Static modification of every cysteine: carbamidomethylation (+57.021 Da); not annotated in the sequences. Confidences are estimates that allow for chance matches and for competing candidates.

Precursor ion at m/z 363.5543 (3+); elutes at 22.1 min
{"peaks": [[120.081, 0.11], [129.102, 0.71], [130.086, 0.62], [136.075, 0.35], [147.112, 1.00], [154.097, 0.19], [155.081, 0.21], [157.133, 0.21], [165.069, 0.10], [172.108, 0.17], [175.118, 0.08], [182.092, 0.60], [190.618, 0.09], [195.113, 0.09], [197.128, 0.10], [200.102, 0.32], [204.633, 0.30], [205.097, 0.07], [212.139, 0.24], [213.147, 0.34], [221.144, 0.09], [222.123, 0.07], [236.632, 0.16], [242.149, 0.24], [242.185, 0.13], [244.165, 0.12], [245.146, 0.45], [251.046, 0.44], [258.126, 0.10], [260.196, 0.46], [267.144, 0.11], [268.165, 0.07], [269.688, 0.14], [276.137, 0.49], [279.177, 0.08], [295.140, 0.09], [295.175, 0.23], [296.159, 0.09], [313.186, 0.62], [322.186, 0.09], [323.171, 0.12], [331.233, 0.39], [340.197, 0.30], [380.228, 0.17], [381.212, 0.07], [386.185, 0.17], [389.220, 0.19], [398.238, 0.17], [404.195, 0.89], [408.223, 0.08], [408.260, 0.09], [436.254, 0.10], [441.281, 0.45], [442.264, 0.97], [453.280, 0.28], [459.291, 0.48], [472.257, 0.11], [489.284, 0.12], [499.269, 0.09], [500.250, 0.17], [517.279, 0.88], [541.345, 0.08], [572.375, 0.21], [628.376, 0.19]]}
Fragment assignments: 147.112 y1, 260.196 y2, 331.233 y3, 459.291 y4, 572.375 y5, 276.137 b2, 404.195 b3, 517.279 b4, 129.102 y1-18, 130.086 y1-17, 242.185 y2-18, 441.281 y4-18, 442.264 y4-17, 212.139 b2-64, 258.126 b2-18, 340.197 b3-64, 386.185 b3-18, 453.280 b4-64, 499.269 b4-18, 500.250 b4-17, 489.284 a4, 172.108 internal-QA-28, 200.102 internal-QA, 242.149 internal-QI, 313.186 internal-IQA
Possible identities:
1) M(+15.99)KQIIQAIK | 99%
Modified residues: oxidation on M1; Formula: C48H89N13O13S; Mass error: -1.2 ppm; Bonds covered: 7 of 8; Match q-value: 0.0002; Protein: Dolichyl-diphosphooligosaccharide--protein glycosyltransferase subunit 3 (OST3, P48439); Position in protein: 162-170; Residues the ladder does not order: M1-K2

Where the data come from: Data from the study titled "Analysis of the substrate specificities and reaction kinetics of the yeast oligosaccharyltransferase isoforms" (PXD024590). The sample was obtained from Saccharomyces cerevisiae. Sample conditions: strain: BY4742 derivative; material: purified oligosaccharyltransferase complex; genotype: OST3 complex only (ost6 deletion, OST3 overexpression, OST4-1D4 tag); extract: tryptic peptides, EndoH deglycosylated. Digest: trypsin. The instrument was Q Exactive, and the fragmentation method was HCD.